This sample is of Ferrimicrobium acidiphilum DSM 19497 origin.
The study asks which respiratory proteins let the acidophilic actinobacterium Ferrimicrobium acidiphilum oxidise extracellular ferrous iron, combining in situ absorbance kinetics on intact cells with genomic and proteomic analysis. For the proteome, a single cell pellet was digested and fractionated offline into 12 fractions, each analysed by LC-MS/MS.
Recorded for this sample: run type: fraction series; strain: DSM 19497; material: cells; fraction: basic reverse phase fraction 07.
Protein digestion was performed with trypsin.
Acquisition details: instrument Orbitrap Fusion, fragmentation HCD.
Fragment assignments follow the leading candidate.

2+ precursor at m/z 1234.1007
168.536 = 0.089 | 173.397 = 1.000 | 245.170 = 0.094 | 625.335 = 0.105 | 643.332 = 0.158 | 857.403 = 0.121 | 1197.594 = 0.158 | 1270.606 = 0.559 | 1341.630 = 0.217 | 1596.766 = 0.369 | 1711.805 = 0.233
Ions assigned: b6 at 643.33; y9 at 857.40; b12 at 1197.59; y14 at 1270.61; y15 at 1341.63; y18 at 1596.77; y19 at 1711.81
Sequence: SIDIDVIDPSAAPGTGTPEAGGPSSR
Estimated confidence: possible
Neutral mass: 2466.187 Da